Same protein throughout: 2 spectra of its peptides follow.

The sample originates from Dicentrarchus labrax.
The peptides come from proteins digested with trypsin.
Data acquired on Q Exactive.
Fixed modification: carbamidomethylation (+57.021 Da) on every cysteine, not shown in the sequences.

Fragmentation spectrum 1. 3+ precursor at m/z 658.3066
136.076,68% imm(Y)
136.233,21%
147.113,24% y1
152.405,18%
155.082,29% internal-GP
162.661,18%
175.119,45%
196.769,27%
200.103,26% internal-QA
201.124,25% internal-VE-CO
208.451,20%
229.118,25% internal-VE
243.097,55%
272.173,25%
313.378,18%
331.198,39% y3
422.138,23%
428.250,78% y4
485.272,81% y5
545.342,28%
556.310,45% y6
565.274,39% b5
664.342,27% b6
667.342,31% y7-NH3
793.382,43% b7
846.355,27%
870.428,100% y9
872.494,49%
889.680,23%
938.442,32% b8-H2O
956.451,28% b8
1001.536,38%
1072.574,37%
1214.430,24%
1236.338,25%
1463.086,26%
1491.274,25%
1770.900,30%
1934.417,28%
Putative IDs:
  EQHGIVEYM[+15.9949]GEQAGPPSK	99%

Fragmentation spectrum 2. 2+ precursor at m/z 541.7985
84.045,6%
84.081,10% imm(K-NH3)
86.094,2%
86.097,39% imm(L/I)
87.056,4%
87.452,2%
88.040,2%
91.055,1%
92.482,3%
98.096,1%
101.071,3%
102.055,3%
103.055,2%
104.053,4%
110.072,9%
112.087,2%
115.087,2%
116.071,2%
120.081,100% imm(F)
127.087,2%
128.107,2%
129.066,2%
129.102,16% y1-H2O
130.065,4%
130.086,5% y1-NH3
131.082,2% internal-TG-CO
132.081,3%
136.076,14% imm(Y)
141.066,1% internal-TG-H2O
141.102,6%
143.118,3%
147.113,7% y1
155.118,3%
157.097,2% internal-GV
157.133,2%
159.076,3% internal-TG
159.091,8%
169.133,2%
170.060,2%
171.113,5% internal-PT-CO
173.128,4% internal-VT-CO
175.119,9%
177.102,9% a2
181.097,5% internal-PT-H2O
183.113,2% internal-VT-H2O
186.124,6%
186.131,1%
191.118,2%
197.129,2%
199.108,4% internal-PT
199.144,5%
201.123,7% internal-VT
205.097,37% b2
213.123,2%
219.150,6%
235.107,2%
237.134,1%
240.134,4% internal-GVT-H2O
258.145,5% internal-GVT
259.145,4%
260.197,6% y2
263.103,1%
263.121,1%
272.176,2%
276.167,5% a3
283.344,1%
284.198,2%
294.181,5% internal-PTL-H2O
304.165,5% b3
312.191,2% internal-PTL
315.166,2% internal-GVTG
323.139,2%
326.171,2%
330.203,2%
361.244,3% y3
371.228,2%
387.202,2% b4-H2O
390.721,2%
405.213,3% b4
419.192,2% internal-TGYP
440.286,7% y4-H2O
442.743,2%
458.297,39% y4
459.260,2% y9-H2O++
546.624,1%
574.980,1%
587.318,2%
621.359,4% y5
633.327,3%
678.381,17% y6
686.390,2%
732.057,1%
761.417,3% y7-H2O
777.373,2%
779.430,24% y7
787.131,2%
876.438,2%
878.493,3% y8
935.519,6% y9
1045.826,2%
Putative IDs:
  FGVTGYPTLK	99%

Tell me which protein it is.
Protein disulfide-isomerase A4 (PDIA4, E6ZII6).

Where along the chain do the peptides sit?
FGVTGYPTLK (245-254), EQHGIVEYMGEQAGPPSK (269-286).

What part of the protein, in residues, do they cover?
A total of 28 of 643 residues (4%).